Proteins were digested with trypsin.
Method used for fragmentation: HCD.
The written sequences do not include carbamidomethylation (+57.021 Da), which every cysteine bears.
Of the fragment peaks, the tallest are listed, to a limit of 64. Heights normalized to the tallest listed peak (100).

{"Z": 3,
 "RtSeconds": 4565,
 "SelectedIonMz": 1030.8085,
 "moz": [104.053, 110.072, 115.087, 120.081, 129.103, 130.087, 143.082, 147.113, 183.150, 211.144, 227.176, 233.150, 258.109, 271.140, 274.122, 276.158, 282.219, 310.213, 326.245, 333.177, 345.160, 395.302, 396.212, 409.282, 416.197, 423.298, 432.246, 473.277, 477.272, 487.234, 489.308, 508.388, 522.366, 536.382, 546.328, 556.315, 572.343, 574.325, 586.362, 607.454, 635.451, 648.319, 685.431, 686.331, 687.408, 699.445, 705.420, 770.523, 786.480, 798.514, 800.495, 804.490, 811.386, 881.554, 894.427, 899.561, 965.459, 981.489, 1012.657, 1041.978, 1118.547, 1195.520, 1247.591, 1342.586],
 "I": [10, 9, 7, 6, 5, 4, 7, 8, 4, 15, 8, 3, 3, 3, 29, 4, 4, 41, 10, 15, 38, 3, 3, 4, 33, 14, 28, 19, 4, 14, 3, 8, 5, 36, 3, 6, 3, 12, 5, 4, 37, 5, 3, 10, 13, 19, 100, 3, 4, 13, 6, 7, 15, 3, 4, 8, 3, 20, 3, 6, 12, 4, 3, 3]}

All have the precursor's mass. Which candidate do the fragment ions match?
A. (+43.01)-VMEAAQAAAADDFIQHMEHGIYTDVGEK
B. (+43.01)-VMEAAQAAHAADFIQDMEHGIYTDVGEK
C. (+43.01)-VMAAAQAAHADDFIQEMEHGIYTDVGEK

(+43.01)-VMAAAQAAHADDFIQEMEHGIYTDVGEK, choice C. Matched b and y ions by option: 11 for A, 11 for B and 19 for C.

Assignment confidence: 99%
Fragment assignments:
345.16: b3
416.20: b4
274.12: b2
432.25: y4
981.49: y9
333.18: y3
811.39: y7
487.23: b5
1118.55: y10
686.33: b7
104.05: imm M
110.07: imm H
147.11: y1
143.08: b1
115.09: a1
120.08: imm F
129.10: y1-H2O
648.32: y6
894.43: b9
1195.52: b12
130.09: y1-NH3
276.16: y2
1247.59: y11
1342.59: b13
965.46: b10
271.14: internal AAQ